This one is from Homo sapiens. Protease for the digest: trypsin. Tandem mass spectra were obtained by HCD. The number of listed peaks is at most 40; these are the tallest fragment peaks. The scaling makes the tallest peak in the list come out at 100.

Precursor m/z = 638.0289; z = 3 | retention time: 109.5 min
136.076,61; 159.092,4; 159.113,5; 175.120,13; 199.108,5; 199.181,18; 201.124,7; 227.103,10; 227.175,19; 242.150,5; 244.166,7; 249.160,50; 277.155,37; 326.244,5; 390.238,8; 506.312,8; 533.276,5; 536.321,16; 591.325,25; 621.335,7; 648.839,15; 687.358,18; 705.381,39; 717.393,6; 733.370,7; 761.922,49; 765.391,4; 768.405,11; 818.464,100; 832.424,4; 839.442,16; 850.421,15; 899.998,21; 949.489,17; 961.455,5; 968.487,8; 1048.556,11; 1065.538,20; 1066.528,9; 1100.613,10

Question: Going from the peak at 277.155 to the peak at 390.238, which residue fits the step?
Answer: The interval measures 113.083 and matches leucine or isoleucine (L/I), residue mass 113.084.

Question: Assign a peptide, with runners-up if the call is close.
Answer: LYLILDFLRGGDLFTR, probability 0.99

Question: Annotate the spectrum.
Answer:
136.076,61 imm. Y; 159.092,4 none; 159.113,5 none; 175.120,13 y1; 199.108,5 none; 199.181,18 internal LI-CO; 201.124,7 none; 227.103,10 none; 227.175,19 internal LI; 242.150,5 none; 244.166,7 none; 249.160,50 a2; 277.155,37 b2; 326.244,5 none; 390.238,8 b3; 506.312,8 none; 533.276,5 none; 536.321,16 y4; 591.325,25 y10++; 621.335,7 none; 648.839,15 y11++; 687.358,18 none; 705.381,39 y12++; 717.393,6 none; 733.370,7 none; 761.922,49 y13++; 765.391,4 y7; 768.405,11 none; 818.464,100 y14++; 832.424,4 none; 839.442,16 none; 850.421,15 none; 899.998,21 y15++; 949.489,17 none; 961.455,5 none; 968.487,8 none; 1048.556,11 none; 1065.538,20 none; 1066.528,9 none; 1100.613,10 none

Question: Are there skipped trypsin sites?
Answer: 1 altogether: after R9.